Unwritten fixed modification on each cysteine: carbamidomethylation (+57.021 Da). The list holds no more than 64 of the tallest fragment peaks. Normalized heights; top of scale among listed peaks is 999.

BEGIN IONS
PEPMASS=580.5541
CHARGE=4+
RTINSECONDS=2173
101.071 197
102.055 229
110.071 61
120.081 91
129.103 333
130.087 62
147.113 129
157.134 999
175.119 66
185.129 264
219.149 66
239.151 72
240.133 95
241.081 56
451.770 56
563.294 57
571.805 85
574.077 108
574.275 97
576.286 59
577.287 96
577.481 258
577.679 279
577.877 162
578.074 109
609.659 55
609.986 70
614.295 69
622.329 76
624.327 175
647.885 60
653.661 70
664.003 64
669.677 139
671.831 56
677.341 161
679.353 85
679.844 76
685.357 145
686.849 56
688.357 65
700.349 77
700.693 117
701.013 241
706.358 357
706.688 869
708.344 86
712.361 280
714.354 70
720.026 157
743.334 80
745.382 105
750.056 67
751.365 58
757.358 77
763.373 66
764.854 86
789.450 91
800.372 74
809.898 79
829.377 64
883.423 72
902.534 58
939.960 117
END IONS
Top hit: ALQKIM(ox)ENQSEELEEKQKK
Confidence: 0.99
Calculated mass: 2318.1788 Da
Cleavages seen: 12 of 18
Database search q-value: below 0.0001
Residues whose order the peaks leave open: S10-E12, E14-K18
Peak assignments: imm Q (101.07) | imm E (102.06) | y_1-H2O (129.10) | y_1-NH3 (130.09) | y_1 (147.11) | a_2 (157.13) | b_2 (185.13) | y_7++ (451.77) | y_9-H2O++ (571.81) | y_10++ (624.33) | y_16+++ (669.68) | y_11-H2O++ (679.35) | y_11-NH3++ (679.84) | y_11++ (688.36) | y_17+++ (712.36) | y_12++ (745.38) | y_18+++ (750.06) | b_13-NH3++ (757.36) | y_6 (789.45) | y_13++ (809.90) | y_14++ (883.42) | y_7 (902.53) | y_15++ (939.96)

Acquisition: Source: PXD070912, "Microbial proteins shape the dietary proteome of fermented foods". The peptides result from digestion with trypsin. The mass spectrometer used was Orbitrap Exploris 480, with HCD as the fragmentation method.